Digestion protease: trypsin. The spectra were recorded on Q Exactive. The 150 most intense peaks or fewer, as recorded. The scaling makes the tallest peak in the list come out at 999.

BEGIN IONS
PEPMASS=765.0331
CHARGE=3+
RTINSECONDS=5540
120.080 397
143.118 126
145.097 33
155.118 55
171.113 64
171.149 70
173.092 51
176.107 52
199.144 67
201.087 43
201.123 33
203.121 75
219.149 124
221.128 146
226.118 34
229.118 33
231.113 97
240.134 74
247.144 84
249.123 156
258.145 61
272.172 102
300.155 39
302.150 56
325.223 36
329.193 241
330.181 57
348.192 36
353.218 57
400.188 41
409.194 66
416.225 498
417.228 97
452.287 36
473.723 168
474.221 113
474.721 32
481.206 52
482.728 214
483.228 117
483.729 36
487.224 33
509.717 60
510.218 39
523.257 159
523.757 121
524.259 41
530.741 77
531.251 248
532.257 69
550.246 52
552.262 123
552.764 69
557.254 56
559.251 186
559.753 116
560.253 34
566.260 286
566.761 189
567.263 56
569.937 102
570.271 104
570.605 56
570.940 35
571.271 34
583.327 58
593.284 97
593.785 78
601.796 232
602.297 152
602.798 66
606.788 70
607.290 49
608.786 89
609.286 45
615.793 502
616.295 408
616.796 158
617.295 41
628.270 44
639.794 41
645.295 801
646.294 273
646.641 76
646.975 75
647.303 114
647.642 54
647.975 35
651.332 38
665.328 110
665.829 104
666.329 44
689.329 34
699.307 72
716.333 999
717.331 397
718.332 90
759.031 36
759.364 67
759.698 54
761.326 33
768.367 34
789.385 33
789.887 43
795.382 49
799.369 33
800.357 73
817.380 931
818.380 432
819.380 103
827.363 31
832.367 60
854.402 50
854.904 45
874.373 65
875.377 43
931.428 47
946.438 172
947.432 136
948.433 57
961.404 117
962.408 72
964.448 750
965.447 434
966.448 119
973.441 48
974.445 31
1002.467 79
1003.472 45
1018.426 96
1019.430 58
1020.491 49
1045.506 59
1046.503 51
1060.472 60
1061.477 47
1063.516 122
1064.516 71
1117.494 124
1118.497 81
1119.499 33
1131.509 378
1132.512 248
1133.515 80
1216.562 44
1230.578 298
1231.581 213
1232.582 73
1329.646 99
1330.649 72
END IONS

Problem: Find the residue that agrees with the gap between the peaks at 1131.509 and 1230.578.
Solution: Observed 99.069, residue mass 99.068, matched to valine (V).

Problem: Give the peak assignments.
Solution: imm F 120.08, a2 143.12, int TA-CO 145.10, b2 171.11, int VV-CO 171.15, int TA 173.09, int VV 199.14, int AE 201.09, int IS 201.12, int VF-CO 219.15, int FT-CO 221.13, int EV 229.12, int FT-H2O 231.11, b3-H2O 240.13, int VF 247.14, int FT 249.12, b3 258.15, y2 272.17, int AEV 300.16, y3 329.19, int VFT-H2O 330.18, int VFT 348.19, y8-H2O++ 400.19, y8++ 409.19, y4 416.23, y4 13C 417.23, y9-H2O++ 473.72, y9-H2O++ 13C 474.22, y9-H2O++ 13C2 474.72, y9++ 482.73, y9++ 13C 483.23, y9++ 13C2 483.73, y10-H2O++ 523.26, y10-H2O++ 13C 523.76, y10-H2O++ 13C2 524.26, y5 531.25, y5 13C 532.26, b10-H2O++ 557.25, b10++ 566.26, b10++ 13C 566.76, b10++ 13C2 567.26, b11-H2O++ 606.79, b11-H2O++ 13C 607.29, b11++ 615.79, b11++ 13C 616.30, b11++ 13C2 616.80, b11++ 13C3 617.30, y6-NH3 628.27, y6 645.30, y6 13C 646.29, y6 13C2 647.30, b12++ 665.33, b12++ 13C 665.83, b12++ 13C2 666.33, y7-NH3 699.31, y7 716.33, y7 13C 717.33, y7 13C2 718.33, parent-H2O+++ 759.03, parent-NH3+++ 759.36, parent-NH3+++ 13C 759.70, b7 768.37, b14++ 789.39, b14++ 13C 789.89, y8-H2O 799.37, y8-NH3 800.36, y8 817.38, y8 13C 818.38, y8 13C2 819.38, b8 931.43, y9-H2O 946.44, y9 964.45, y9 13C 965.45, y9 13C2 966.45, b9 1002.47, b9 13C 1003.47, y10-H2O 1045.51, y10-H2O 13C 1046.50, y10 1063.52, y10 13C 1064.52, b10 1131.51, b10 13C 1132.51, b10 13C2 1133.52, b11 1230.58, b11 13C 1231.58, b11 13C2 1232.58, b12 1329.65, b12 13C 1330.65

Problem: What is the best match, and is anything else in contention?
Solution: GISPFHEYAEVVFTANDSGPR
Estimated confidence: secure, 99%

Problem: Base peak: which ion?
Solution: The ion y7 accounts for m/z 716.333: the last 7 residues (ANDSGPR), charge 1+.

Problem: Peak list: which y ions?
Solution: y2, y3, y4, y5, y6, y7, y8, y9 and y10.